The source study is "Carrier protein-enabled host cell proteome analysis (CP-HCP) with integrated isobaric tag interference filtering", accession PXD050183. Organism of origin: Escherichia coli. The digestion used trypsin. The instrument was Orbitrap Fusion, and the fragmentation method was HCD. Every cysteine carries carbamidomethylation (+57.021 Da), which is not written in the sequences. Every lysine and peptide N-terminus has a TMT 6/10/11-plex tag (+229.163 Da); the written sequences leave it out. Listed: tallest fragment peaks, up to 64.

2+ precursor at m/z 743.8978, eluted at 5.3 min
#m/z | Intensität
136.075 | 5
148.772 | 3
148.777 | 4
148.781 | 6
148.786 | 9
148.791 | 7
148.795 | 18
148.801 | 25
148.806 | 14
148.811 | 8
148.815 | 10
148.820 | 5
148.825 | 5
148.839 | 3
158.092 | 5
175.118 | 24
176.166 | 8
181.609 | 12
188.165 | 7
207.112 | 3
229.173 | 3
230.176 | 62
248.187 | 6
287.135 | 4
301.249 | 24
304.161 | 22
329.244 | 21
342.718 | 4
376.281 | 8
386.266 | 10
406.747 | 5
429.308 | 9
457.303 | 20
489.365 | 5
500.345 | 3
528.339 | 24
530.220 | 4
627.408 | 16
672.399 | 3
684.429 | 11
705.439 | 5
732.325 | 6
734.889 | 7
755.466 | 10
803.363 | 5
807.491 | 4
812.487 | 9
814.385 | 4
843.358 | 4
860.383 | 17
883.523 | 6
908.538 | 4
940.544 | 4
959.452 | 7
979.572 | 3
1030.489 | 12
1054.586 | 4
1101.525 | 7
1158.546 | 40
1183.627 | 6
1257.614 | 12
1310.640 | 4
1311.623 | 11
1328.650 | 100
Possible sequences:
1. VGAAVGAGAGNEER (99%)
Modified residues: only the fixed ones; Precursor error: +4.8 ppm; Bond coverage: 13 of 13; From protein: Inosine-5'-monophosphate dehydrogenase (guaB, P0ADG8); Location: 220-233; Taxon: Escherichia coli; Precursor neutral mass: 1485.781 Da
Assignments: y1 +R = 175.118; y2 +E = 304.161; y7 = 732.325; y8 +A = 803.363; y9 +G = 860.383; y10 +V = 959.452; y11 +A = 1030.489; y12 +A = 1101.525; y13 +G = 1158.546; b1 +V = 329.244; b2 +G = 386.266; b3 +A = 457.303; b4 +A = 528.339; b5 +V = 627.408; b6 +G = 684.429; b7 +A = 755.466; b8 +G = 812.487; b9 +A = 883.523; b10 +G = 940.544; b11 +N = 1054.586; b12 +E = 1183.627; y1-NH3 = 158.092; y2-NH3 = 287.135; y4-NH3 = 530.220; y9-NH3 = 843.358; a1 = 301.249; a3 = 429.308; precursor-H2O 2+ = 734.889